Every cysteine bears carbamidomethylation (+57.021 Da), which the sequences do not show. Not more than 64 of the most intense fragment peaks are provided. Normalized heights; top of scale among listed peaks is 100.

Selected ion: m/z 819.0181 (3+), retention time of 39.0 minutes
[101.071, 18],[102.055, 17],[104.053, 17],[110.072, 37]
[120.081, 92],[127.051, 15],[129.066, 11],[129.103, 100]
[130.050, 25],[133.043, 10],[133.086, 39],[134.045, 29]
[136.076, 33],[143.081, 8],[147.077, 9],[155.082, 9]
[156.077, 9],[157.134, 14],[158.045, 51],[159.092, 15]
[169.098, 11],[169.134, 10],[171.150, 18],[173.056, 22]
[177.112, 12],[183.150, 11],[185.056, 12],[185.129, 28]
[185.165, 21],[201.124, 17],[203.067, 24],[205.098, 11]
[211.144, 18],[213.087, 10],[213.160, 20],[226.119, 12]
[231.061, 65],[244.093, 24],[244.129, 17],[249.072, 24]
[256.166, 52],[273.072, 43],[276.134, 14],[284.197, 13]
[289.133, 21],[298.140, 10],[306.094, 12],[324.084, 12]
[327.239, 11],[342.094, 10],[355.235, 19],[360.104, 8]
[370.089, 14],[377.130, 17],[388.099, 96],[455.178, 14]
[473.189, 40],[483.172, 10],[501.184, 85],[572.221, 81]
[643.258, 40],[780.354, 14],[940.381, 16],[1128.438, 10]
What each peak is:
134.045 → y(1)
249.072 → y(2)
306.094 → y(3)
377.130 → y(4)
780.354 → y(8)
940.381 → y(9)
1128.438 → y(11)
158.045 → b(1)
273.072 → b(2)
388.099 → b(3)
501.184 → b(4)
572.221 → b(5)
643.258 → b(6)
231.061 → y(2)-H2O
370.089 → b(3)-H2O
483.172 → b(4)-H2O
130.050 → a(1)
360.104 → a(3)
473.189 → a(4)
101.071 → internal AG-CO
129.066 → internal AG
143.081 → internal AA
157.134 → internal IA-CO
173.056 → internal GD
185.129 → internal IA
185.165 → internal LV-CO
205.098 → internal GF
213.160 → internal LV
244.093 → internal AGD
256.166 → internal IAA
276.134 → internal AGF
284.197 → internal ALV
289.133 → internal CK
355.235 → internal AALV
104.053 → Imm-M
120.081 → Imm-F
133.043 → Imm-C(cam)
Rank 1: (+42.01)-DDDIAALVVDNGSGMCKAGFAGDD [99%]
Modifications: acetylation on the N-terminus; Formula: C100H155N27O41S2; Explained intensity: 68%; Source protein: Actin, cytoplasmic 1 (ACTB, P60709); Residues: 2-25; Species: Homo sapiens; Observed mass: 2454.032 Da; Residues the ladder does not order: L7-S13, G14-M15, K17-F20

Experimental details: The sample comes from Homo sapiens. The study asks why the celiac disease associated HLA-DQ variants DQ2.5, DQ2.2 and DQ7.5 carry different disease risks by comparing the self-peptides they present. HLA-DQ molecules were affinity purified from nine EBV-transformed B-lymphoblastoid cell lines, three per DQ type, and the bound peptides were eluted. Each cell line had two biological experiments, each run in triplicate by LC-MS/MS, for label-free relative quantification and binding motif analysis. Conditions of this sample: strain: EBV-transformed B-lymphoblastoid cell line; material: cells; medium: RPMI with 10% fetal calf serum; extract: HLA-DQ bound peptides, anti-DQ affinity purification and acid elution; method: nano-LC C18, Q Exactive data-dependent acquisition, positive mode. Spectra were acquired by HCD fragmentation.